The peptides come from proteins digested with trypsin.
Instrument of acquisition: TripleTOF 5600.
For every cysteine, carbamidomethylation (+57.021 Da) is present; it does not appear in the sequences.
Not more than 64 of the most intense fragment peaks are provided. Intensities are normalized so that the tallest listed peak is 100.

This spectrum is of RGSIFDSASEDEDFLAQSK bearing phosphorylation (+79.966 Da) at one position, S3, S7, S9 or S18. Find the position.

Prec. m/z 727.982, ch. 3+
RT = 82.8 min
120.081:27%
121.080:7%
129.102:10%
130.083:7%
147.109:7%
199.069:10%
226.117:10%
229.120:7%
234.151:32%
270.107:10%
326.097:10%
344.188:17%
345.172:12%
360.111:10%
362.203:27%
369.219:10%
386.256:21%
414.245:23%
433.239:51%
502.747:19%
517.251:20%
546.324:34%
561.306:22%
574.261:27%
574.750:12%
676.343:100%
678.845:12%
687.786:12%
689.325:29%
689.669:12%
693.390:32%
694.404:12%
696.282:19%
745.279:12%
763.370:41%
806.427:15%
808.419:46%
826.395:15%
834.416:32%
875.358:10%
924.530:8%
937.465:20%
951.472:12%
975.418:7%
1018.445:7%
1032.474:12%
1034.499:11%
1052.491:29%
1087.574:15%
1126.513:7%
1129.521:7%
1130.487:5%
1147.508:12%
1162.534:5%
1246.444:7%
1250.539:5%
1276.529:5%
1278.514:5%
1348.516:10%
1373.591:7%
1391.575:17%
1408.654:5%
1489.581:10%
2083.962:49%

The site is S9, and the peptide is written RGSIFDSAS[Phospho]EDEDFLAQSK. Looking at b7 at 763.370, b8 at 834.416 and y11 at 1348.516, the match is with S9, not with S7. b6 at 676.343, b7 at 763.370 and b8 at 834.416 will fit S9 but will not fit S3. Fits S9, not S18: y4 at 433.239, y5 at 546.324 and y7 at 808.419.

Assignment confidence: 0.99
Identified fragments:
- 676.343: b6
- 433.239: y4
- 808.419: y7
- 763.370: b7
- 546.324: y5
- 693.390: y6
- 834.416: b8
- 1052.491: y9
- 120.081: imm(F)
- 362.203: y3
- 574.261: b11-H3PO4^2+
- 414.245: b4
- 561.306: b5
- 937.465: y8
- 696.282: b13-H3PO4^2+
- 1391.575: b13-H3PO4
- 344.188: y3-H2O
- 345.172: y3-NH3
- 1147.508: b11-H3PO4
- 745.279: b13^2+
- 1032.474: b10-H3PO4
- 1034.499: y9-H2O
- 129.102: y1-H2O
- 875.358: b15^2+
- 1348.516: y11
- 1489.581: y13-NH3
- 1276.529: b12-H3PO4
- 1250.539: y11-H3PO4